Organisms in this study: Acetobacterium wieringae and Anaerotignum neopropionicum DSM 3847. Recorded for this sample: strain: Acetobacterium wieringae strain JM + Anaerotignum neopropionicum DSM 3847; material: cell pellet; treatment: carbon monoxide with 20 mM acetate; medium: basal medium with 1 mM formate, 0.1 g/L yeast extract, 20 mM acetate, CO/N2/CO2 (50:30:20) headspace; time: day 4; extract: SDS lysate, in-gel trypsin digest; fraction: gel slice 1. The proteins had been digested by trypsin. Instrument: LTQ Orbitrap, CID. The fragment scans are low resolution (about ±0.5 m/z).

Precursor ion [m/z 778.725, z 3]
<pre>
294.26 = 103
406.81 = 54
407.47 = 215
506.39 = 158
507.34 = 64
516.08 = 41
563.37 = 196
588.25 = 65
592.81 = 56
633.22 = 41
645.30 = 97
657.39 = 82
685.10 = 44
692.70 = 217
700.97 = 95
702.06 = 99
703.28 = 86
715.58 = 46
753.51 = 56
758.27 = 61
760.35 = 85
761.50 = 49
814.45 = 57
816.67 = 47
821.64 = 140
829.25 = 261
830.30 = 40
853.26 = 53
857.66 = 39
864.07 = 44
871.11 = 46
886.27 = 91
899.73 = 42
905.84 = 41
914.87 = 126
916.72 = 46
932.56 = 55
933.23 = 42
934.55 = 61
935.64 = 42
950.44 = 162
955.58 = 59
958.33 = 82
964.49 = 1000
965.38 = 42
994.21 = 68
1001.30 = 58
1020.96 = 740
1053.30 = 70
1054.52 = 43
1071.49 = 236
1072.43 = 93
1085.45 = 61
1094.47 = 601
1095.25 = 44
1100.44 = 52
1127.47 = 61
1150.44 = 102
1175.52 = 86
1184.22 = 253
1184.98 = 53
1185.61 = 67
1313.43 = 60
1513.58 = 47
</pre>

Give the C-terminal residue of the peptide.
That is lysine (K).

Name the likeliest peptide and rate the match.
{"AEM(+15.99)PAEAIEIIEAEEEGVIFK": "99%"}

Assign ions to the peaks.
294.26 y2, 407.47 y3, 506.39 y4, 507.34 y4 13C, 516.08 b5, 563.37 y5, 592.81 b11²⁺, 645.30 b6, 657.39 b12²⁺, 692.70 b13²⁺ or y6, 753.51 y13²⁺, 821.64 y7, 829.25 b8, 830.30 b8 13C, 886.27 b16²⁺, 914.87 b17²⁺, 932.56 y8-H2O, 950.44 y8, 955.58 b18-H2O²⁺, 958.33 b9, 964.49 b18²⁺, 994.21 y18²⁺, 1020.96 b19²⁺, 1071.49 b10, 1072.43 b10 13C, 1094.47 b20²⁺, 1150.44 y10, 1513.58 b14

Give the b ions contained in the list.
b5, b6, b8, b9, b10, b11, b12, b14, b16, b17, b18, b19 and b20.

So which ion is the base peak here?
The ion observed at m/z 964.49 is b18²⁺. It represents the first 18 residues (AEMPAEAIEIIEAEEEGV), charge 2+.

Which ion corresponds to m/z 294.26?
For m/z 294.26, the assignment is y2: the last 2 residues (FK), charge 1+.